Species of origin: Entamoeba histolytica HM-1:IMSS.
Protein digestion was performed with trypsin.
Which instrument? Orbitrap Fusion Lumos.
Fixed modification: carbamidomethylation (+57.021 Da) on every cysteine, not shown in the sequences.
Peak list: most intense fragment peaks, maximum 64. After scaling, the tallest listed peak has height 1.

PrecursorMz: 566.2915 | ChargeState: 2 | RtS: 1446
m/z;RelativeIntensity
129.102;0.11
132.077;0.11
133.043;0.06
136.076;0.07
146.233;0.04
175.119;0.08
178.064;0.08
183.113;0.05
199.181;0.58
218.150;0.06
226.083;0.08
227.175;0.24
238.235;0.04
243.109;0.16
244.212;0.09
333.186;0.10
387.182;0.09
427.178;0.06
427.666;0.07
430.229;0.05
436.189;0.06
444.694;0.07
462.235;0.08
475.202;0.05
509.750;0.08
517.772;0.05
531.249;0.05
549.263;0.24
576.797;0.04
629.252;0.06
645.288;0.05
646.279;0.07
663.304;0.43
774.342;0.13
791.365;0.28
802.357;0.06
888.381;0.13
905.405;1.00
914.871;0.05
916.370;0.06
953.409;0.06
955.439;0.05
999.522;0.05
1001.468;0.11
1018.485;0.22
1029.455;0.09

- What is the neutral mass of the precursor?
  Subtract 1.00728 from the m/z and multiply the result by 2: 1130.568 Da.

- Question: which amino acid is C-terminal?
  Residue: arginine (R).

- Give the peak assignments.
  y1 (175.12) | y3 (333.19) | y4 (462.24) | y5 (549.26) | y6 (663.30) | y7 (791.37) | y8 (905.41) | y9 (1018.49) | y9(2+) (509.75) | b2 (227.18) | y5-H2O (531.25) | y6-H2O (645.29) | y6-NH3 (646.28) | y7-NH3 (774.34) | y7-H2O(2+) (387.18) | y8-NH3 (888.38) | y8-NH3(2+) (444.69) | y9-NH3 (1001.47) | a2 (199.18) | internal-NQ (243.11)

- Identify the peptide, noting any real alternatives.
  ILNQNSEASR [very strong, 99%]

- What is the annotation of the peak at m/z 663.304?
  What appears at m/z 663.304 is y6, namely the last 6 residues (NSEASR), charge 1+.

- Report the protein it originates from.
  Chaperonin-containing TCP-1, zeta subunit, putative (EHI_125800, C4LVW6), residues 6 to 15.

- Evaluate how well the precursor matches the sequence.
  That is an error of +0.4 ppm, since the calculated m/z is 566.2913.

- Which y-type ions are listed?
  y1, y3, y4, y5, y6, y7, y8 and y9.